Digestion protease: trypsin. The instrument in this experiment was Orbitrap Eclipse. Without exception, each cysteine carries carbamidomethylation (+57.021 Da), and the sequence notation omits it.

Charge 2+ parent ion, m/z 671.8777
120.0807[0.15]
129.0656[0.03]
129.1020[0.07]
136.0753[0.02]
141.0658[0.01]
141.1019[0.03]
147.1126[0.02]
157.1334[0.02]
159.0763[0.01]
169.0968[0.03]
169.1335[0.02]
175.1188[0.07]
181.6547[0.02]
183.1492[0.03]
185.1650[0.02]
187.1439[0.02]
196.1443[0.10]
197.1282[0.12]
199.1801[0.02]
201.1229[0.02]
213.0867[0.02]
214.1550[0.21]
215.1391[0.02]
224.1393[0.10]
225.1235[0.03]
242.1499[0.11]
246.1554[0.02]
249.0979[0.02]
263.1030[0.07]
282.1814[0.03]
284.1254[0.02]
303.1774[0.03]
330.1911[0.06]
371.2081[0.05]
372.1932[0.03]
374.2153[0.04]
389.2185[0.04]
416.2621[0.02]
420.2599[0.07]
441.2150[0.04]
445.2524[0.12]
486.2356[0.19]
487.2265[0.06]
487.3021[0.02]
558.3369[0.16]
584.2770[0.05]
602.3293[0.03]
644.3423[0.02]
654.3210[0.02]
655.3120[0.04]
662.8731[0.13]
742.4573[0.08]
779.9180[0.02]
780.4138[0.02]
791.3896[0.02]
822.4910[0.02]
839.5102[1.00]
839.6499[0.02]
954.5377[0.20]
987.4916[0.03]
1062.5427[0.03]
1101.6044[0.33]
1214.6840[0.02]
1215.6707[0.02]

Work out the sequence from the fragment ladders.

With a charge of 2+, the precursor at m/z 671.8777 amounts to 1341.741 Da as a neutral molecule.

y series, reading in from the C-terminus, initial value water plus a proton (19.018):
y1 175.1188: +156.1010 = R
y2 246.1554: +71.0366 = A
y3 374.2153: +128.0599 = Q
y4 445.2524: +71.0371 = A
y5 558.3369: +113.0845 = L/I
y7 742.4573: +184.1204 = tentatively A + L/I, order unknown
y8 839.5102: +97.0529 = P
y9 954.5377: +115.0275 = D
y10 1101.6044: +147.0667 = F
y11 1214.6840: +113.0796 = L/I
Spacing between the final y ion and MH+: 128.06 = Q

b series, N-terminal end first, starting from the mass of a proton (1.007):
b2 242.1499: +241.1426 = tentatively L/I + Q, order unknown
b3 389.2185: +147.0686 = F

That gives QLFDP[184.1204]LAQAR; these steps do not settle the rest. L = Leu or Ile.

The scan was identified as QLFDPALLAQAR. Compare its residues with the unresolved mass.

184.1204 Da is AL, whose residues add up to 184.121.
Total: 1341.740 Da calculated, 1341.741 Da from the precursor.

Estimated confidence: confident, 99%
Ions assigned:
y1 175.1188
y2 246.1554
y3 374.2153
y4 445.2524
y5 558.3369
y7 742.4573
y8 839.5102
y8++ 420.2599
y9 954.5377
y10 1101.6044
y11 1214.6840
b2 242.1499
b3 389.2185
y8-NH3 822.4910
b2-H2O 224.1393
b2-NH3 225.1235
b3-H2O 371.2081
b3-NH3 372.1932
b4-H2O 486.2356
b5-NH3 584.2770
b6-H2O 654.3210
b6-NH3 655.3120
a2 214.1550
parent-H2O++ 662.8731
PA-CO internal 141.1019
PA internal 169.0968
DP internal 213.0867
FD internal 263.1030
PAL internal 282.1814
DPA internal 284.1254
immonium F 120.0807